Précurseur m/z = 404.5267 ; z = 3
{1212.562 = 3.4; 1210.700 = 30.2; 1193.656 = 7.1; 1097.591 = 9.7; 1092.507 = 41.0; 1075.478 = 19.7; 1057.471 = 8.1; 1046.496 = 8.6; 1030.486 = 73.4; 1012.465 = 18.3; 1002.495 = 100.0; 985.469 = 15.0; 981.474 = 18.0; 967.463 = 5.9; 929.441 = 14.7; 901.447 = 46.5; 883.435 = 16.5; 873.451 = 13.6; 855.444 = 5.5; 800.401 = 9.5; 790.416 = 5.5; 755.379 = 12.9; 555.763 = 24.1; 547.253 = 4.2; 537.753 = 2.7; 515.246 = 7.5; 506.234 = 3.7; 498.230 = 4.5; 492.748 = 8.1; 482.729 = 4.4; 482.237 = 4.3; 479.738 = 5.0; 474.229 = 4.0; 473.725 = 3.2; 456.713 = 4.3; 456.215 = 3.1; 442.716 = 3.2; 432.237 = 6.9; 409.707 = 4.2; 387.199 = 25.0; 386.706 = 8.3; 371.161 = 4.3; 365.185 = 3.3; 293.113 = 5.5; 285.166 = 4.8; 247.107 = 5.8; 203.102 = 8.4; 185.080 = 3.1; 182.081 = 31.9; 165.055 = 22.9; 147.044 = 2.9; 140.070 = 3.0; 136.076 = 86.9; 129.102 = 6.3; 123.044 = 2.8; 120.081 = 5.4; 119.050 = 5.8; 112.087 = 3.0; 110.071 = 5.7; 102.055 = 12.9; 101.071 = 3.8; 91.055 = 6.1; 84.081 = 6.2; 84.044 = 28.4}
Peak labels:
ion	m/z
y1	182.081
y7	981.474
y8++	555.763
b3	387.199
b7	901.447
b8	1030.486
y2-H2O	293.113
y7-H2O++	482.237
y7-NH3++	482.729
y8-H2O	1092.507
y8-NH3++	547.253
b4-H2O	498.230
b6-H2O	755.379
b7-H2O	883.435
b7-NH3++	442.716
a2	203.102
a7	873.451
a8	1002.495
internal RQ	285.166
immonium E-H2O	84.044
immonium Q	101.071
immonium E	102.055
immonium R-NH3	112.087
immonium Y	136.076
Best match: TERETRQEY, probability 99%
Mods: none; Theoretical neutral mass: 1210.5578 Da; Precursor mass error: +0.4 ppm; Share of listed intensity explained: 65%; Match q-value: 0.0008; Taxon: Homo sapiens; Order not shown by the fragments: E4-Q7

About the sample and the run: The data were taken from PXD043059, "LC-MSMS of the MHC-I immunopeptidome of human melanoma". Sample: Homo sapiens. Which protease was used? None; the peptides were measured undigested. MS/MS acquired on orbitrap.